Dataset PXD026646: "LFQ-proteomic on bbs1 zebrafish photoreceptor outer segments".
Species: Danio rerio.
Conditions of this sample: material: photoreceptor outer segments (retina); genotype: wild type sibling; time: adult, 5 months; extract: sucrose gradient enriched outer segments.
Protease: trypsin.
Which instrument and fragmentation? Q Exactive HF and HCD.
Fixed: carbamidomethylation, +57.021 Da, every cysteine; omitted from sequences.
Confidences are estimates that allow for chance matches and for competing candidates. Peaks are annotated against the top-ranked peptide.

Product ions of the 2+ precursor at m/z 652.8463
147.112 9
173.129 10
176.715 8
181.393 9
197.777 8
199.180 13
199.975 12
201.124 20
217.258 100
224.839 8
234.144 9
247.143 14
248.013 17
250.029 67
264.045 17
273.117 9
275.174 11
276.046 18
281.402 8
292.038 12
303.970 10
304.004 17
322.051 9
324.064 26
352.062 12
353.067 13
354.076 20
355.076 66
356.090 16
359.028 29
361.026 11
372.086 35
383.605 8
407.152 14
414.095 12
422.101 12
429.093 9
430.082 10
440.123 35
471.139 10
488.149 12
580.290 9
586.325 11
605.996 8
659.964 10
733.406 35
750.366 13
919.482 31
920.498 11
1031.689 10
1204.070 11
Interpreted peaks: {"147.112": "y1+", "173.129": "a2+", "201.124": "b2+", "234.144": "y2+", "733.406": "y7+", "919.482": "y8+"}
Best match: LSGQWGTEVLSK - probable
PTMs: none | Theoretical neutral mass: 1303.6772 Da | Intensity explained: 12% | Precursor neutral mass: 1303.678 Da